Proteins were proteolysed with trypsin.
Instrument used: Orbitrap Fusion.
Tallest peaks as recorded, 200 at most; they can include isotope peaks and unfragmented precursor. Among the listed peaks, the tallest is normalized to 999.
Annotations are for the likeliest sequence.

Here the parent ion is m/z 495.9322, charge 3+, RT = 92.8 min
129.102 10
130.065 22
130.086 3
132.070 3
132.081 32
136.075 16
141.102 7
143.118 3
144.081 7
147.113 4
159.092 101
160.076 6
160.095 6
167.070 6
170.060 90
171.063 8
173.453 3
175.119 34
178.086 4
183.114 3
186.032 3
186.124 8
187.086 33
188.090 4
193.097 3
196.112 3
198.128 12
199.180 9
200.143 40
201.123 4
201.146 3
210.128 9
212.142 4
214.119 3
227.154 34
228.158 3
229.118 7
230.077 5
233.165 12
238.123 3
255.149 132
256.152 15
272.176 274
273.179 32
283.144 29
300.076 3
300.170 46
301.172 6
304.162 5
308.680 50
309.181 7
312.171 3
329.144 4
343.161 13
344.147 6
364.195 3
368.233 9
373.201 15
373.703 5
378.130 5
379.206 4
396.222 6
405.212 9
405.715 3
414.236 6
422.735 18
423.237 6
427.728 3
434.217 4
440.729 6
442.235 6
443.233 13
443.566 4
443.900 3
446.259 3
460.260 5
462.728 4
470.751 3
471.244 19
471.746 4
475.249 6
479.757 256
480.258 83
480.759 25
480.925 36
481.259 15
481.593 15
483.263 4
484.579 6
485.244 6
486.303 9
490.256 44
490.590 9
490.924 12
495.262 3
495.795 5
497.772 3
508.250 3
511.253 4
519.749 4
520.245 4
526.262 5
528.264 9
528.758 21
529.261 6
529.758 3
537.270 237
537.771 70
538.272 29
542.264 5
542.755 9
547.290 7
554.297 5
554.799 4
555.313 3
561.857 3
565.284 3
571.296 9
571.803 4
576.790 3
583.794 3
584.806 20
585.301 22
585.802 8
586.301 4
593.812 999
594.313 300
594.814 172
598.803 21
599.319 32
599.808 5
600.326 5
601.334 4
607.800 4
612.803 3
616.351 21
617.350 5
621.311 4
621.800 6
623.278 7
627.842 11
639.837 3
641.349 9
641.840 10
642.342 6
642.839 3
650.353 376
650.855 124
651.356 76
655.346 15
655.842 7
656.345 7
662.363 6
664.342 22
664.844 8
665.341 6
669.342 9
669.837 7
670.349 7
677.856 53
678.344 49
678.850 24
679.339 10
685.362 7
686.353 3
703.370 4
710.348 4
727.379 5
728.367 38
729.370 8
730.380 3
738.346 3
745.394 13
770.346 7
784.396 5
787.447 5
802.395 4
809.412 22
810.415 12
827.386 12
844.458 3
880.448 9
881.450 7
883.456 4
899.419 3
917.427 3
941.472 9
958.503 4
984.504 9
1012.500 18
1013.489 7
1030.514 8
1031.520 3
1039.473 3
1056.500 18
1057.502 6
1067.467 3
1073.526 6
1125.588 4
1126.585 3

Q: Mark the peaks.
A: y1 +R at 175.119, y2 +E at 304.162, y3 +R at 460.260, y5 +GV at 616.351, y5(2+) at 308.680, y6 +E at 745.394, y6(2+) at 373.201, y7 +V at 844.458, y7(2+) at 422.735, y8 +N at 958.503, y8(2+) at 479.757, y9 +D at 1073.526, y9(2+) at 537.270, y10(2+) +L at 593.812, y11(2+) +I at 650.353, b2 +WI at 300.170, y3-17 at 443.233, y6-18 at 727.379, y6-17 at 728.367, y6-18(2+) at 364.195, y8-17 at 941.472, y8-18(2+) at 470.751, y8-17(2+) at 471.244, y9-17 at 1056.500, y9-18(2+) at 528.264, y9-17(2+) at 528.758, y10-18(2+) at 584.806, y10-17(2+) at 585.301, y11-18(2+) at 641.349, y11-17(2+) at 641.840, a2 at 272.176, precursor-17(3+) at 490.256, internal NV-28 at 186.124, internal LD-28 at 201.123, internal NV at 214.119, internal LD at 229.118, internal DN at 230.077, internal DNV at 329.144, internal LDN at 343.161, imm. W at 159.092, imm. W iso1 at 160.095, a2 iso1 at 273.179, b2 iso1 at 301.172, y5(2+) iso1 at 309.181, y6(2+) iso1 at 373.703, y7(2+) iso1 at 423.237, y8-17(2+) iso1 at 471.746, y8(2+) iso1 at 480.258, y8(2+) iso2 at 480.759, y8(2+) iso3 at 481.259, precursor-17(3+) iso1 at 490.590, precursor-17(3+) iso2 at 490.924, y9-17(2+) iso1 at 529.261, y9-17(2+) iso2 at 529.758, y9(2+) iso1 at 537.771, y9(2+) iso2 at 538.272, y10-17(2+) iso1 at 585.802, y10-17(2+) iso2 at 586.301, y10(2+) iso1 at 594.313, y10(2+) iso2 at 594.814, y5 iso1 at 617.350, y11-17(2+) iso1 at 642.342, y11-17(2+) iso2 at 642.839, y11(2+) iso1 at 650.855, y11(2+) iso2 at 651.356, y6-17 iso1 at 729.370, y6-17 iso2 at 730.380, y9-17 iso1 at 1057.502

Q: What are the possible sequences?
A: WILDNVEGVRER (0.99)